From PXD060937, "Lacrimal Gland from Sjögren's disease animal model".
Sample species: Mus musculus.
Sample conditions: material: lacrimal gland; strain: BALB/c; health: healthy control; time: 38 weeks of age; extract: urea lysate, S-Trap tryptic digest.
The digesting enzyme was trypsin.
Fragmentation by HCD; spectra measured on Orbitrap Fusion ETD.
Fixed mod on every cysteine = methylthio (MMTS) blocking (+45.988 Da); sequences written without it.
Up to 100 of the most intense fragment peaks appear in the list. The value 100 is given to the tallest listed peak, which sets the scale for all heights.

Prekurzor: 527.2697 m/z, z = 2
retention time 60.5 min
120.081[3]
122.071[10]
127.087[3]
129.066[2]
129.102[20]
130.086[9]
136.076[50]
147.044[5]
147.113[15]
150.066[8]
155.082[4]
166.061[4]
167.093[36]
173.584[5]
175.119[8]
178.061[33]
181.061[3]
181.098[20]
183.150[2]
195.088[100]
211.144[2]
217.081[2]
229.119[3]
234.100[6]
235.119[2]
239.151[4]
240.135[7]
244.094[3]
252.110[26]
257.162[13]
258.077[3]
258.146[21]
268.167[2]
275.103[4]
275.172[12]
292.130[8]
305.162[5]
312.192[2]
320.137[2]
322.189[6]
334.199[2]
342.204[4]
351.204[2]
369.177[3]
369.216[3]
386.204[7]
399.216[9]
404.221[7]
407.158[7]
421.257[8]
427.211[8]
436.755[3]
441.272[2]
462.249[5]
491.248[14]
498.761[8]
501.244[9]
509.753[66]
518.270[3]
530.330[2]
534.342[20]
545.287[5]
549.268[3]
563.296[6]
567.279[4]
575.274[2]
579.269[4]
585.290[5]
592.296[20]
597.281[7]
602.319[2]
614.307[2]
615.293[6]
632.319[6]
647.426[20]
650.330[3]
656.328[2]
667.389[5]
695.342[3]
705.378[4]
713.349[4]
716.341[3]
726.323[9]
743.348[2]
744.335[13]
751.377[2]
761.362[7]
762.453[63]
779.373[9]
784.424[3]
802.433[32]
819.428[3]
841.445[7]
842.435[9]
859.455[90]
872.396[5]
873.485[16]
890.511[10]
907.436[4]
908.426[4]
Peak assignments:
y(1)+ 147.113
y(2)+ 275.172
y(4)+ 491.248
y(5)+ 592.296
y(6)+ 705.378
y(7)+ 802.433
y(8)+ 859.455
y(9)++ 498.761
b(2)+ 195.088
b(3)+ 252.110
b(5)+ 462.249
b(6)+ 563.296
b(7)+ 650.330
b(8)+ 779.373
b(9)+ 907.436
y(1)-H2O+ 129.102
y(1)-NH3+ 130.086
y(2)-H2O+ 257.162
y(2)-NH3+ 258.146
y(3)-H2O+ 386.204
y(5)-NH3+ 575.274
y(7)-H2O+ 784.424
y(8)-H2O+ 841.445
y(8)-NH3+ 842.435
b(3)-H2O+ 234.100
b(6)-H2O+ 545.287
b(7)-H2O+ 632.319
b(8)-H2O+ 761.362
a(2)+ 167.093
a(8)+ 751.377
precursor-H2O++ 518.270
GP-CO internal 127.087
GP internal 155.082
PL-CO internal 183.150
PL internal 211.144
SE internal 217.081
GPL internal 268.167
PLT internal 312.192
GPLT internal 369.216
PLTSEQ internal 656.328
First choice: GHGPLTSEQK
Estimated confidence: very strong
Monoisotopic mass: 1052.5251 Da; Precursor error: -0.2 ppm; Share of listed intensity explained: 49%; Bonds covered: 9 of 9; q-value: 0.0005; From protein: Odorant-binding protein 1a (Obp1a, Q9D3H2); Residues: 126-135; Species: Mus musculus; Observed mass: 1052.525 Da; Order not shown by the fragments: none